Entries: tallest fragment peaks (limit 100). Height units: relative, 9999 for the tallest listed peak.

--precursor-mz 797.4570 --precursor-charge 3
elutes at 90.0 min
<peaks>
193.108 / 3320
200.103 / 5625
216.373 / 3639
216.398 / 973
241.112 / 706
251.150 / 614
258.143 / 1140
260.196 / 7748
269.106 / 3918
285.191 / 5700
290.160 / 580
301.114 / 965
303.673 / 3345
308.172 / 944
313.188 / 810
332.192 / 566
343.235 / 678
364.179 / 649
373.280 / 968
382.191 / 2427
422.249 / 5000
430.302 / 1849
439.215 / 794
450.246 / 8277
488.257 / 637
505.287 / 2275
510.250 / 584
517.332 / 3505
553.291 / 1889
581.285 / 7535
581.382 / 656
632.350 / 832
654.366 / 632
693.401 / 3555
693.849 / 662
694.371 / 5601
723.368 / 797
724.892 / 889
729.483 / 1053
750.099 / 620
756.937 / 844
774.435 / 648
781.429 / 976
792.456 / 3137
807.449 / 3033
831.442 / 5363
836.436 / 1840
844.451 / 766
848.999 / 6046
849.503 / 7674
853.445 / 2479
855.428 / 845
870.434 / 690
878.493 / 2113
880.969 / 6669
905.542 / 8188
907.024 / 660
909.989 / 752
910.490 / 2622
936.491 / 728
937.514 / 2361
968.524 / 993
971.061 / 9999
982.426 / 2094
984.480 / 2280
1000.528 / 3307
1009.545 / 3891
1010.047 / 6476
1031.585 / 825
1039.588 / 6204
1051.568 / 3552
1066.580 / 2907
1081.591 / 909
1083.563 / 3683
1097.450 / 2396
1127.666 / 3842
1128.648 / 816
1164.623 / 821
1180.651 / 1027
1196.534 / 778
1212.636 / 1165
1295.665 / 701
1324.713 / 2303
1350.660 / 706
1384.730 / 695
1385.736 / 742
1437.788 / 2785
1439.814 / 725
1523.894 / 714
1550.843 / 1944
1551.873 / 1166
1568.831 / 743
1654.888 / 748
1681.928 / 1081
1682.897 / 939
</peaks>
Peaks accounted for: b3 (200.103), int HM-CO (241.112), int IH (251.150), int ISG (258.143), y2 (260.196), int HM (269.106), a4 (285.191), int GIH (308.172), b4 (313.188), y3 (373.280), int IHM (382.191), a5 (422.249), y4 (430.302), int GIHM (439.215), b5 (450.246), y5 (517.332), a6 (553.291), b6 (581.285), b12^2 (632.350), b7 (694.371), y7 (729.483), y21^3 (750.099), y14^2 (756.937), y15^2 (792.456), b8 (807.449), b16^2 (831.442), y16^2 (848.999), y16^2 M+1 (849.503), b9 (878.493), b17^2 (880.969), y17^2 (905.542), b18^2 (937.514), y18^2 (971.061), b20-H2O^2 (1000.528), b20^2 (1009.545), b20^2 M+1 (1010.047), y19^2 (1039.588), y11 (1127.666)
Rank 1: AAGIHMILATQRPSVDVISGLIK
Probability: 99%
Lower-ranked matches: none
Mods: none
Elemental formula: C106H184N30O30S
Monoisotopic mass: 2389.3515 Da
Bonds covered: 15 of 22
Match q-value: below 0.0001
Protein's organism: Streptococcus mutans
Precursor neutral mass: 2389.349 Da
Residues the ladder does not order: T10-R12, P13-D16, I22-K23

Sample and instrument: Origin (species): Streptococcus mutans serotype C. Cleavage enzyme: trypsin. The mass spectrometer used for acquisition was Q Exactive HF.